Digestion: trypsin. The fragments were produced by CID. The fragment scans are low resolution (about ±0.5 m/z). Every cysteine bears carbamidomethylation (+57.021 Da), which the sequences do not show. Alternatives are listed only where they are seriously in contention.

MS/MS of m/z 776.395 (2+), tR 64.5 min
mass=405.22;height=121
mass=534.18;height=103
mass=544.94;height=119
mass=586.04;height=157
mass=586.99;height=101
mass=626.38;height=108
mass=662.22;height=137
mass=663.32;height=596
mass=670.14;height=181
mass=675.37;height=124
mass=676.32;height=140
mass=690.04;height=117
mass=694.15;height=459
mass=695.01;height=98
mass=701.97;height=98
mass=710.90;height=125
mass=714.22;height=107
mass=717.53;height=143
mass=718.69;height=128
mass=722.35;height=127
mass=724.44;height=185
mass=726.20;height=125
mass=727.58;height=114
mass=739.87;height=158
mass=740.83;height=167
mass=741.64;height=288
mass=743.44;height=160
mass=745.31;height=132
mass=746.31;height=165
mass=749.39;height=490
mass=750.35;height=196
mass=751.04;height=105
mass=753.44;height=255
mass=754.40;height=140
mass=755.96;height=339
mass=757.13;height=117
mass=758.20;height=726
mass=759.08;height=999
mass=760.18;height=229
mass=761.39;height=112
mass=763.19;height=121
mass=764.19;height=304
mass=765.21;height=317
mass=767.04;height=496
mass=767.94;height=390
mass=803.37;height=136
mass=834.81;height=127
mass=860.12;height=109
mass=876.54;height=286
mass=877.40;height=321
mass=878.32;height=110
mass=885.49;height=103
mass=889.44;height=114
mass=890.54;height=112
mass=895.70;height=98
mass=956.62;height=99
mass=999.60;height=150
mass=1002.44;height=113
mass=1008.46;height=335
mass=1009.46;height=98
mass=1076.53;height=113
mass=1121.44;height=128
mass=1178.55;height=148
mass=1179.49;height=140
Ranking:
  LLFGLMQSQEETR	very strong, 99%
Mods: none | Formula: C67H110N18O22S | Monoisotopic mass: 1550.7763 Da | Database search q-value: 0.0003 | Precursor neutral mass: 1550.775 Da
Interpreted peaks: 405.22 y(3) +ETR, 534.18 y(4) +E, 662.22 y(5) +Q, 749.39 y(6) +S, 877.40 y(7) +Q, 1008.46 y(8) +M, 1121.44 y(9) +L, 1178.55 y(10) +G, 663.32 y(11) 2+ +F, 675.37 b(6), 803.37 b(7) +Q, 767.04 p-H2O 2+, 750.35 y(6) 13C, 878.32 y(7) 13C, 1009.46 y(8) 13C